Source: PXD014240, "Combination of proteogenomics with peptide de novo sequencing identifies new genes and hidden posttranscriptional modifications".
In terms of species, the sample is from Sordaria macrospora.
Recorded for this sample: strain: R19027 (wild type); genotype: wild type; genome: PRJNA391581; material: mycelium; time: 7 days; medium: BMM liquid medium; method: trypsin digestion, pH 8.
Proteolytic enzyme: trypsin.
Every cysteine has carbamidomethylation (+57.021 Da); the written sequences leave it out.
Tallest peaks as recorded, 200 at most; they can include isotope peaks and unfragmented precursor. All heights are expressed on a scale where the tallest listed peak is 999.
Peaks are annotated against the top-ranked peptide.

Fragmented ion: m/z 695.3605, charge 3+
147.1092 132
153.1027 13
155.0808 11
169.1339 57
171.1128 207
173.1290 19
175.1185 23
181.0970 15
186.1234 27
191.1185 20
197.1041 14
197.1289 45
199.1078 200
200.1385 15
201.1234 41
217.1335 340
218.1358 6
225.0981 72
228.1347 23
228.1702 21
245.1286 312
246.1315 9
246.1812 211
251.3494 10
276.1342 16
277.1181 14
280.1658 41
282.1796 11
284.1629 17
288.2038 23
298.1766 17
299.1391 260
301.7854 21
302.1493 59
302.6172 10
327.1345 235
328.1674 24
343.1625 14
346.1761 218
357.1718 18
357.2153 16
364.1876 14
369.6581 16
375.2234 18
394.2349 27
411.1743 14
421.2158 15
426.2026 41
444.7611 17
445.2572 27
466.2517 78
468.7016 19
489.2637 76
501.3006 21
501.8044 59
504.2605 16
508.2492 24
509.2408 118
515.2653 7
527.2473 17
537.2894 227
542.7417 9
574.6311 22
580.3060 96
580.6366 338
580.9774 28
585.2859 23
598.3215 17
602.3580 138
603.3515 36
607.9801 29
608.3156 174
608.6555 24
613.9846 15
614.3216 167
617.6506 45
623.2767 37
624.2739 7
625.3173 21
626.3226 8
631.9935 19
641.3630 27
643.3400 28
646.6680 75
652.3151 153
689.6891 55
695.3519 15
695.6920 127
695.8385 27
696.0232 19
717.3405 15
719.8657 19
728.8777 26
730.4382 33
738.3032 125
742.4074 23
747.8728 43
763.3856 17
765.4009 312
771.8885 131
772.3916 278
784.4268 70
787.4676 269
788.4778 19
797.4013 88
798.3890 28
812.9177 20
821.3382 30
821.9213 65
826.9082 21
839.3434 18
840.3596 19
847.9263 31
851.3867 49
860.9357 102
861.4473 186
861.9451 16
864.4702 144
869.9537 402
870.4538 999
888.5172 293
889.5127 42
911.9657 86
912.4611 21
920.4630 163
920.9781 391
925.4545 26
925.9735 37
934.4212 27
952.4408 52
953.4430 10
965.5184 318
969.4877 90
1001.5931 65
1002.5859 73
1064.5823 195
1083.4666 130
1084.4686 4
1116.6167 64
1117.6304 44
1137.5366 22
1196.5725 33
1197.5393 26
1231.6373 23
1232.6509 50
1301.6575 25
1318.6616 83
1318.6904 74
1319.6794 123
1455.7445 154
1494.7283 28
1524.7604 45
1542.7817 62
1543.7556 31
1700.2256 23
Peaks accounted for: 246.1812 [y2 +VK], 375.2234 [y3 +E], 489.2637 [y4 +N], 602.3580 [y5 +L], 730.4382 [y6 +K], 787.4676 [y7 +G], 394.2349 [y7++], 888.5172 [y8 +T], 444.7611 [y8++], 1001.5931 [y9 +L], 501.3006 [y9++], 1116.6167 [y10 +D], 1231.6373 [y11 +D], 1318.6904 [y12 +S], 1455.7445 [y13 +H], 1542.7817 [y14 +S], 771.8885 [y14++], 869.9537 [y16++ +PV], 580.3060 [y16+++], 920.4630 [y17++ +T], 613.9846 [y17+++], 245.1286 [b2 +FP], 346.1761 [b3 +T], 1083.4666 [b10], 1196.5725 [b11 +L], 969.4877 [b18++], 228.1702 [y2-H2O], 357.2153 [y3-H2O], 1301.6575 [y12-NH3], 719.8657 [y13-NH3++], 1524.7604 [y14-H2O], 763.3856 [y14-NH3++], 812.9177 [y15-NH3++], 860.9357 [y16-H2O++], 861.4473 [y16-NH3++], 911.9657 [y17-NH3++], 328.1674 [b3-H2O], 217.1335 [a2], 689.6891 [prec-NH3+++], 280.1658 [int(TPV-H2O)], 284.1629 [int(PVS)], 298.1766 [int(TPV)], 343.1625 [int(NEV)], 508.2492 [int(PVSHS)], 623.2767 [int(PVSHSD)], 218.1358 [a2 13C], 246.1315 [b2 13C], 788.4778 [y7 13C], 861.9451 [y16-NH3++ 13C], 889.5127 [y8 13C], 912.4611 [y17-NH3++ 13C], 1084.4686 [b10 13C]
Proposed sequence: FPTPVSHSDDLTGKLNEVK
Est. probability: 0.99
Alternatives: none
PTMs: none | Monoisotopic mass: 2083.0586 Da | Precursor error: +0.5 ppm | Explained intensity: 36% | Bonds covered: 16 of 18 | Protein match: Ribosomal protein (SMACR_06705, A0A8S8ZX73) | Organism: Sordaria macrospora